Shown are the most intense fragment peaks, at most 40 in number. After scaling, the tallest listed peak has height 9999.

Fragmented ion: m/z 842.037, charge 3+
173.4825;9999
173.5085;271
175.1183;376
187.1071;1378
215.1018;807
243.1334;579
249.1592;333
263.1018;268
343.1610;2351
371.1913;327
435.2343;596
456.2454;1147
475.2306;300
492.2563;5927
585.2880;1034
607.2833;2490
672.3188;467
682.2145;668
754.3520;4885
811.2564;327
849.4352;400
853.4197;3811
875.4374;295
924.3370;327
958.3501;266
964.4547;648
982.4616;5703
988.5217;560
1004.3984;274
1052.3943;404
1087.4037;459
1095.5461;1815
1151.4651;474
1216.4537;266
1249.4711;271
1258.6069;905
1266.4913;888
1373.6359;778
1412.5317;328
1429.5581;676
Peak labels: {"175.12": "y(1)", "435.23": "y(3)", "492.26": "y(4)", "607.28": "y(5)", "754.35": "y(6)", "853.42": "y(7)", "982.46": "y(8)", "1095.55": "y(9)", "1258.61": "y(10)", "1373.64": "y(11)", "215.10": "b(2)", "343.16": "b(3)", "456.25": "b(4)", "585.29": "b(5)", "672.32": "b(6)", "1004.40": "b(9)", "1151.47": "b(10)", "1266.49": "b(11)", "1429.56": "b(12)", "475.23": "y(4)-NH3", "964.45": "y(8)-H2O", "1249.47": "b(11)-NH3", "1412.53": "b(12)-NH3", "187.11": "a(2)", "243.13": "int(LE)", "263.10": "int(FD)", "371.19": "int(QLE)"}
Peptide matches: {"DVQLESGC(cm)NFDYIEVFDGPYR": "99%"}
PTMs: carboxymethylation on C8 | Molecular formula: C112H158N26O39S | Theoretical neutral mass: 2523.0900 Da | Matched intensity: 73% | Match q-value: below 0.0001 | Residues whose order the peaks leave open: D1-V2, G7-N9, P19-Y20

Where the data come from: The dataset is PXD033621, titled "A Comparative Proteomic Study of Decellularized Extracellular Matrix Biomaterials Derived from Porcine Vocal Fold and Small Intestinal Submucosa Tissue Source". The sample material stems from Sus scrofa. Conditions of this sample: material: vocal fold; treatment: decellularized. Proteins were cut into peptides with trypsin. Instrument for these spectra: Orbitrap Fusion.